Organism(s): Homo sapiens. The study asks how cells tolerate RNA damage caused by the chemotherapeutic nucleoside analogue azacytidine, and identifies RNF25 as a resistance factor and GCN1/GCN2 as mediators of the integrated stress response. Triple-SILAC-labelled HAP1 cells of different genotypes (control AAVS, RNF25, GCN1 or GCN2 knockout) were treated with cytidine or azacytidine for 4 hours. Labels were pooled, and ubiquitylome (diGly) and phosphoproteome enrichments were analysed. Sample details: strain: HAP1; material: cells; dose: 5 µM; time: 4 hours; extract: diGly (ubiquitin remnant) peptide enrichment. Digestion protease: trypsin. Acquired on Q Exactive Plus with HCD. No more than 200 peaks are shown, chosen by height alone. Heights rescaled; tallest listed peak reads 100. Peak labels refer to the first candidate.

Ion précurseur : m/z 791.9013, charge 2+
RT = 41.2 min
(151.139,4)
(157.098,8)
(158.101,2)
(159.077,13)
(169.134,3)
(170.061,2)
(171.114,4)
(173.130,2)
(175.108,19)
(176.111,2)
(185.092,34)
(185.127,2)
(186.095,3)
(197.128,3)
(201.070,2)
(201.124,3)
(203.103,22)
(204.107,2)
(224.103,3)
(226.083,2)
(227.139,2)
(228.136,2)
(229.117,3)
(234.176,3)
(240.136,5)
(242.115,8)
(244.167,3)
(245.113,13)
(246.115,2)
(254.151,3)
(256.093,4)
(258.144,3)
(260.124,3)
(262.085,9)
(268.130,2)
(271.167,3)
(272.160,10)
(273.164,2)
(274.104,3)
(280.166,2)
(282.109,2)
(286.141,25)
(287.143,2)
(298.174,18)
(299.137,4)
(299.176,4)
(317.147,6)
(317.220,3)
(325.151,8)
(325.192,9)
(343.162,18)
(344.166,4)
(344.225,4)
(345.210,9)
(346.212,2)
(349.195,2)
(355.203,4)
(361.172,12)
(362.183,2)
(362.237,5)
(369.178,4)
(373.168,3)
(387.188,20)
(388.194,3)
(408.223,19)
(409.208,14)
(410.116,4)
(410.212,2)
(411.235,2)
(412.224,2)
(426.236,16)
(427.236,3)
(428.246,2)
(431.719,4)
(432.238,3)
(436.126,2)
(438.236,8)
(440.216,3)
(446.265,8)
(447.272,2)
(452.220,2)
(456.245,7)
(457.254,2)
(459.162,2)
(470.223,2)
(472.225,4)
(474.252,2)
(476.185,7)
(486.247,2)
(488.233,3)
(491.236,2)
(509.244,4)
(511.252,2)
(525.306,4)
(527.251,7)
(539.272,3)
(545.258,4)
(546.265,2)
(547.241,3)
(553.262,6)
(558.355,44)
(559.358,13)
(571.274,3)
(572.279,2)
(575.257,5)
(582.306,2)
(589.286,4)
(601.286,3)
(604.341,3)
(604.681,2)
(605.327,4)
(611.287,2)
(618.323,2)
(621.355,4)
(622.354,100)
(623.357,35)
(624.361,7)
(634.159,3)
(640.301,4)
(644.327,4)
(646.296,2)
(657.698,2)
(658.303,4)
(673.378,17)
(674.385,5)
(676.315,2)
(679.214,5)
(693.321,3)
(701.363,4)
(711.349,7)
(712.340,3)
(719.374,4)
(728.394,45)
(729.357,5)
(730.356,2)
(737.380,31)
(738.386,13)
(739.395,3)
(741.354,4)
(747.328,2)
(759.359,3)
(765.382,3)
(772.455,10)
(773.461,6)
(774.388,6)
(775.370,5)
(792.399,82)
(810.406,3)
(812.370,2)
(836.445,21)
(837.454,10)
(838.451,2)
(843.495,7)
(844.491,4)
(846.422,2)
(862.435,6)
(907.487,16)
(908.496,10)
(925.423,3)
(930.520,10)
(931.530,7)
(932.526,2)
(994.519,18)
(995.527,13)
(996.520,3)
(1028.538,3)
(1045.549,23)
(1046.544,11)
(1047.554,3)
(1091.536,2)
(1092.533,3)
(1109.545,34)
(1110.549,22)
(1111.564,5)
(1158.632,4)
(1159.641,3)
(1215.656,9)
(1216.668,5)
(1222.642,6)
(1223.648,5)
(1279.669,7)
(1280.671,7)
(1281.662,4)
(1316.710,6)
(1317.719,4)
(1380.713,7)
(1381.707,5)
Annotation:
151.139  y1 +K(+4.03)
298.174  y2 +M(+15.99)
426.236  y3 +Q
525.306  y4 +V
622.354  y5 +P
737.380  y6 +D
836.445  y7 +V
907.487  y8 +A
994.519  y9 +S
1109.545  y10 +D
1222.642  y11 +L
1279.669  y12 +G
1380.713  y13 +T
203.103  b2 +TT
361.172  b4 +TG
474.252  b5 +L
589.286  b6 +D
676.315  b7 +S
846.422  b9 +AV
234.176  y2-64
280.166  y2-18
362.237  y3-64
408.223  y3-18
409.208  y3-17
558.355  y5-64
605.327  y5-17
719.374  y6-18
772.455  y7-64
843.495  y8-64
930.520  y9-64
1045.549  y10-64
1091.536  y10-18
1092.533  y10-17
1158.632  y11-64
1215.656  y12-64
1316.710  y13-64
185.092  b2-18
286.141  b3-18
343.162  b4-18
456.245  b5-18
571.274  b6-18
658.303  b7-18
175.108  a2
446.265  a5
159.077  internal TG
169.134  internal PV-28
171.114  internal GL
197.128  internal PV
201.124  internal LD-28
228.136  internal VQ
229.117  internal LD
240.136  internal SAV-18
242.115  internal TTG-18
254.151  internal TGL-18
256.093  internal DSA-18
258.144  internal SAV
260.124  internal TTG
272.160  internal TGL
274.104  internal DSA
387.188  internal TGLD
440.216  internal DPVQ
472.225  internal PVQM(+15.99)
176.111  a2 13C
186.095  b2-18 13C
204.107  b2 13C
273.164  internal TGL 13C
287.143  b3-18 13C
299.176  y2 13C
344.166  b4-18 13C
388.194  internal TGLD 13C
410.212  y3-17 13C
427.236  y3 13C
447.272  a5 13C
559.358  y5-64 13C
572.279  b6-18 13C
623.357  y5 13C
624.361  y5 13C2
738.386  y6 13C
739.395  y6 13C2
773.461  y7-64 13C
837.454  y7 13C
838.451  y7 13C2
844.491  y8-64 13C
908.496  y8 13C
931.530  y9-64 13C
932.526  y9-64 13C2
995.527  y9 13C
1046.544  y10-64 13C
1047.554  y10-64 13C2
1110.549  y10 13C
1159.641  y11-64 13C
1216.668  y12-64 13C
1223.648  y11 13C
1280.671  y12 13C
1317.719  y13-64 13C
1381.707  y13 13C
Call: TTTGLDSAVDPVQM(+15.99)K(+4.03) - near certain
Modified residues: oxidation on M14 and a SILAC label on K15 | Theoretical neutral mass: 1581.7858 Da | Mass error: +1.4 ppm | Backbone bonds with an ion: 13 of 14 | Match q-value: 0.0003 | From protein: ATP-dependent zinc metalloprotease YME1L1 (YME1L1, Q96TA2) | Position in protein: 320-334 | Protein's organism: Homo sapiens | Precursor neutral mass: 1581.788 Da | Stretches of unproven order: none